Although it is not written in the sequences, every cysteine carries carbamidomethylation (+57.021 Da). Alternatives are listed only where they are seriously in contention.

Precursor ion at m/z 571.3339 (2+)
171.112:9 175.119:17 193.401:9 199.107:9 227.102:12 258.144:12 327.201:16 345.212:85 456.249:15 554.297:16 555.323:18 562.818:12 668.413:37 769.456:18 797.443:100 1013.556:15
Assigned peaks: internal AV (171.112), internal PT (199.107), internal EP (227.102), y3-18 (327.201), y3 (345.212), b4 (456.249), b5 (555.323), precursor-17^2+ (562.818), b6 (668.413), a7 (769.456), b7 (797.443)
Peptide call: RIDAVLEPTK (90%)
Formula: C50H88N14O16; Calculated monoisotopic mass: 1140.6503 Da; Precursor error: +2.6 ppm; Matched intensity: 83%; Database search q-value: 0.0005; Protein: site-specific DNA-methyltransferase (adenine-specific) (PA2735, Q9I0A7); Residues: 47-56; Species: Pseudomonas aeruginosa

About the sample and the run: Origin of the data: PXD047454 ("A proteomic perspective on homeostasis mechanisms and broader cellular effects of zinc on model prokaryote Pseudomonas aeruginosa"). The sample under study is from Pseudomonas aeruginosa PAO1. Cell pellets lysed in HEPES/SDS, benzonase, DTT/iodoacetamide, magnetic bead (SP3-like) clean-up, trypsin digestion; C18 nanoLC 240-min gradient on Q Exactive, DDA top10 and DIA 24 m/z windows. Experimental condition: material: cells; medium: M9 minimal medium; time: 16 h (mid-log phase). Protease for the digest: trypsin. Spectra from Q Exactive.